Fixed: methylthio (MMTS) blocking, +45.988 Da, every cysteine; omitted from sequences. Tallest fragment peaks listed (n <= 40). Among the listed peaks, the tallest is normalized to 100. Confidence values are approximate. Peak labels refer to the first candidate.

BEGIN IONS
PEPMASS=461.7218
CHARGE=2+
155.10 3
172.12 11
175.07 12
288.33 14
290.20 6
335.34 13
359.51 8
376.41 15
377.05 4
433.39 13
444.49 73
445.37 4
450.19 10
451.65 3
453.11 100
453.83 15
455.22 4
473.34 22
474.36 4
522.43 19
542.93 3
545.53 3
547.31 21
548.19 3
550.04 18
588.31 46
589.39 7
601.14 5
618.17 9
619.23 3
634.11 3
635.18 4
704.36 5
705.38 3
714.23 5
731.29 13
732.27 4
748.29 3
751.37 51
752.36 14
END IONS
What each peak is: 175.07 y1 +R | 288.33 y2 +L | 473.34 y4 +NA | 588.31 y5 +D | 751.37 y6 +Y | 376.41 y6(2+) | 433.39 y7(2+) +N | 172.12 b2 +GN | 335.34 b3 +Y | 450.19 b4 +D | 635.18 b6 +NA | 748.29 b7 +L | 155.10 b2-NH3 | 547.31 b5-NH3 | 618.17 b6-NH3 | 731.29 b7-NH3 | 453.11 prec-H2O(2+) | 474.36 y4 iso1 | 548.19 b5-NH3 iso1 | 589.39 y5 iso1 | 619.23 b6-NH3 iso1 | 732.27 b7-NH3 iso1 | 752.36 y6 iso1
Peptide call: GNYDNALR - confident
Modifications: none | Chemical formula: C38H59N13O14 | Error: -1.5 ppm | Source protein: Myosin tail domain-containing protein (BEMITA_LOCUS10627, A0A9P0ADE7) | Location: 370-377 | Observed mass: 921.429 Da | Residues whose order the peaks leave open: N5-A6

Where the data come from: Sample origin: Bemisia tabaci. Experimental condition: material: whole adult insects; medium: cotton seedlings. The sample was digested using trypsin. These spectra were measured on LTQ Orbitrap Velos. Low-resolution MS/MS; allow 0.5 m/z on fragment masses.